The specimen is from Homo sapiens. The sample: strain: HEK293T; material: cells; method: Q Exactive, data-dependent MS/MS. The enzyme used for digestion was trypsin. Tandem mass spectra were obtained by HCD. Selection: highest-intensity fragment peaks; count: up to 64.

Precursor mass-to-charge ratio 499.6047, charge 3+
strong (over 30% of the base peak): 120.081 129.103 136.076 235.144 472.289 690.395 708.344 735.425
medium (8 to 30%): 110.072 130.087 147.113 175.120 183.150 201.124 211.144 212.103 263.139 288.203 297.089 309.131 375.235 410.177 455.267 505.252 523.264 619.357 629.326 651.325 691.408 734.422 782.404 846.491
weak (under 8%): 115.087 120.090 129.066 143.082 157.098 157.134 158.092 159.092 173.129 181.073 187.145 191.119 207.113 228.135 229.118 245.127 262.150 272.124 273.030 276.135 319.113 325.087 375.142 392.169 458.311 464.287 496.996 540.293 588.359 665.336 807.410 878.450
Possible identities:
1. [Carbamyl]-HQTLQGVAFPISR, probability 99%
Mods: carbamylation on the N-terminus
Calculated monoisotopic mass: 1495.7896 Da
Error: +1.8 ppm
Bonds covered: 12 of 12
Protein match: Twinfilin-1 (TWF1, Q12792)
Position in protein: 172-184
Species: Homo sapiens
Measured neutral mass: 1495.792 Da
Labelled peaks:
| m/z | ion |
|---|---|
| 175.120 | y1 |
| 262.150 | y2 |
| 375.235 | y3 |
| 472.289 | y4 |
| 619.357 | y5 |
| 690.395 | y6 |
| 846.491 | y8 |
| 181.073 | b1 |
| 309.131 | b2 |
| 410.177 | b3 |
| 523.264 | b4 |
| 651.325 | b5 |
| 708.344 | b6 |
| 807.410 | b7 |
| 878.450 | b8 |
| 158.092 | y1-NH3 |
| 245.127 | y2-NH3 |
| 455.267 | y4-NH3 |
| 228.135 | y4-NH3++ |
| 392.169 | b3-H2O |
| 505.252 | b4-H2O |
| 129.103 | GV-CO internal |
| 157.098 | GV internal |
| 173.129 | IS-CO internal |
| 183.150 | PI-CO internal |
| 201.124 | IS internal |
| 211.144 | PI internal |
| 110.072 | Imm-H |
| 120.081 | Imm-F |